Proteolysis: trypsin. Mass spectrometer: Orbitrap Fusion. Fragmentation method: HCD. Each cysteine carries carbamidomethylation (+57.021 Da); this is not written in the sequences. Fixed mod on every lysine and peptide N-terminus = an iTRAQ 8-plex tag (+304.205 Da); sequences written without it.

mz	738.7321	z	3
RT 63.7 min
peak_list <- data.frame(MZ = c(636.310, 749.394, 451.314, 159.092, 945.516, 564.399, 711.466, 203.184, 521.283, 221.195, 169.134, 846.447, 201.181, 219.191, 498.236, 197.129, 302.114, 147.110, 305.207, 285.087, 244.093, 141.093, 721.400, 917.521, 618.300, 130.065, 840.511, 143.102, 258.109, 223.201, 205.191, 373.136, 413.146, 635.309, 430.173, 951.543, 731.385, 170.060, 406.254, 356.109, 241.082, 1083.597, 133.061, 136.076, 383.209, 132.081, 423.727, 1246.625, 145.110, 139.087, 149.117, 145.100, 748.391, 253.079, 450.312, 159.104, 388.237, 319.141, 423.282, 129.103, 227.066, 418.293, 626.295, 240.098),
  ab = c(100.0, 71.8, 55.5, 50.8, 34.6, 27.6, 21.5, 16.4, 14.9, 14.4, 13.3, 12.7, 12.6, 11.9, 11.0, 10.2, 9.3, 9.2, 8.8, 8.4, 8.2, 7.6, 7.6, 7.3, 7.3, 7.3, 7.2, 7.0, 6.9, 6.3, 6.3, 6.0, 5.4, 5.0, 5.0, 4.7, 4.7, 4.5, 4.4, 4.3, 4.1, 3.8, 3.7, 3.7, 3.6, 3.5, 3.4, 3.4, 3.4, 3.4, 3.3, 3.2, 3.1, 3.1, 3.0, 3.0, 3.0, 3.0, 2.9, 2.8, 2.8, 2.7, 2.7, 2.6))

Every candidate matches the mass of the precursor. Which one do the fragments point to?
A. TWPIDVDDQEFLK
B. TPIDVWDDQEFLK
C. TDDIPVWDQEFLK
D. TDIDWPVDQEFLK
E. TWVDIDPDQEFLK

C - TDDIPVWDQEFLK. Ion types: b and y; matched: 8 for A, 7 for B, 12 for C, 9 for D and 7 for E.

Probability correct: 0.99
Interpreted peaks:
636.310 → b3
749.394 → b4
451.314 → y1
159.092 → immonium W
945.516 → b6
564.399 → y2
711.466 → y3
521.283 → b2
169.134 → internal PV-CO
846.447 → b5
197.129 → internal PV
302.114 → internal WD
244.093 → internal DQ
721.400 → a4
917.521 → a6
618.300 → b3-H2O
840.511 → y4
258.109 → internal QE
373.136 → internal DQE
430.173 → internal WDQ
951.543 → y5-NH3
731.385 → b4-H2O
406.254 → b1
1083.597 → y6
383.209 → internal PVW
1246.625 → b8
240.098 → internal QE-H2O